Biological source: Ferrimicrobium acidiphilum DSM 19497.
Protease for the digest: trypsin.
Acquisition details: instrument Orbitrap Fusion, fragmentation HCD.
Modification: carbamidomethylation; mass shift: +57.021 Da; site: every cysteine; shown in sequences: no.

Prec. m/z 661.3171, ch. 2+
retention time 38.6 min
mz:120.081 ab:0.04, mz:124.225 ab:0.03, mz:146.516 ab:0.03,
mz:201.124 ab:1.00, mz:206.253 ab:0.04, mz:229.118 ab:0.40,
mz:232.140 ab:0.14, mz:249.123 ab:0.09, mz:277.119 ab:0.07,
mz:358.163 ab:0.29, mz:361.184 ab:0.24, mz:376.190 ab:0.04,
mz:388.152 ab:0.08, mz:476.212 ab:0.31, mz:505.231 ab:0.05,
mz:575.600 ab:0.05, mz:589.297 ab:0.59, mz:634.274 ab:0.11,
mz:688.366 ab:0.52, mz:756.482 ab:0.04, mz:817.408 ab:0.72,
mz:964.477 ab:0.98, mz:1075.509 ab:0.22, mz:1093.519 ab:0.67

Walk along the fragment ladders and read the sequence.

Given a precursor m/z of 661.3171 and a charge of 2+, the neutral mass equals 1320.620 Da.

y ladder (C-terminus first), start = water + proton (19.018):
y2 232.140: +213.122 = a gap consistent with G + R, or N + V
y3 361.184: +129.044 = E
y4 476.212: +115.028 = D
y5 589.297: +113.085 = L/I
y6 688.366: +99.069 = V
y7 817.408: +129.042 = E
y8 964.477: +147.069 = F
y9 1093.519: +129.042 = E
The last y ion falls 228.11 short of MH+, which corresponds to a gap consistent with D + L/I, or E + V, or M + P

The b ions, taken from the N-terminus, build up from a proton (1.007):
b2 229.118: +228.111 = a gap consistent with D + L/I, or E + V, or M + P
b3 358.163: +129.045 = E
b4 505.231: +147.068 = F
b5 634.274: +129.043 = E

Together the steps give [228.111 Da]EFEVLDE[213.122 Da], with each open stretch written as its mass. Each L may be isoleucine.

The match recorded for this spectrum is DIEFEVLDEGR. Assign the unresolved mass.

- DI: calculated 228.111, observed 228.111
- GR: calculated 213.123, observed 213.122
Calculated mass 1320.620 Da; observed 1320.620 Da.

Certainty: almost certain, 99%
Marked peaks: 232.140 = y2+, 361.184 = y3+, 476.212 = y4+, 589.297 = y5+, 688.366 = y6+, 817.408 = y7+, 964.477 = y8+, 1093.519 = y9+, 229.118 = b2+, 358.163 = b3+, 505.231 = b4+, 634.274 = b5+, 1075.509 = y9-H2O+, 201.124 = a2+, 249.123 = internal-EF-CO, 277.119 = internal-EF, 376.190 = internal-FEV, 120.081 = imm. F